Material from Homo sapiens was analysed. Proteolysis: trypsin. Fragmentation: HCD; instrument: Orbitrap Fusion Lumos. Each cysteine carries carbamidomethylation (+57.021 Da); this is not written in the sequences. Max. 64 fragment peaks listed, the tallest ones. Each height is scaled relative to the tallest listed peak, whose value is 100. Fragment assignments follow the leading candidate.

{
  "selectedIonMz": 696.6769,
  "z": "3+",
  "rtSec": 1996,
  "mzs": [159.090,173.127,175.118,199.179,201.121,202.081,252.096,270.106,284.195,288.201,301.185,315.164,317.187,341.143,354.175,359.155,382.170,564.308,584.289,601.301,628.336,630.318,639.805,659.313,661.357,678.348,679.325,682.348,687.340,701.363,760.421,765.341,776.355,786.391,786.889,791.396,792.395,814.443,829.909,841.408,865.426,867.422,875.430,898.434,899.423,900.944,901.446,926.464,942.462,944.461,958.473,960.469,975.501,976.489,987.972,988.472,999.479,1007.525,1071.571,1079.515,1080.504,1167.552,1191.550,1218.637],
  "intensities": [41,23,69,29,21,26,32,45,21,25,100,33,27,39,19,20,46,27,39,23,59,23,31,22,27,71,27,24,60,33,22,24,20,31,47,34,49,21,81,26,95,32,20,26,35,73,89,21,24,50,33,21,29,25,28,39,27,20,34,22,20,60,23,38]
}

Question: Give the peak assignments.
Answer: 175.118 -> y1, 270.106 -> b3-H2O, 341.143 -> b4-H2O, 359.155 -> b4, 564.308 -> y4, 678.348 -> y10++, 701.363 -> y5, 786.391 -> y12++, 786.889 -> y12++ M+1, 814.443 -> y6, 829.909 -> y13++, 865.426 -> y14++, 900.944 -> y15++, 901.446 -> y15++ M+1, 944.461 -> y16++, 987.972 -> y17++, 988.472 -> y17++ M+1, 1071.571 -> y8, 1218.637 -> y9

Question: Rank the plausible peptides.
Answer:
1. (ac)-ASSAASSEHFEKLHEIFR: very high, 99%

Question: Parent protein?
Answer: Vesicle transport through interaction with t-SNAREs homolog 1B (VTI1B, Q9UEU0), residues 2 to 19.

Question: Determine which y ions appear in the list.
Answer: y1, y4, y5, y6, y8, y9, y10, y12, y13, y14, y15, y16 and y17.

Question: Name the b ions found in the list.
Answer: b4.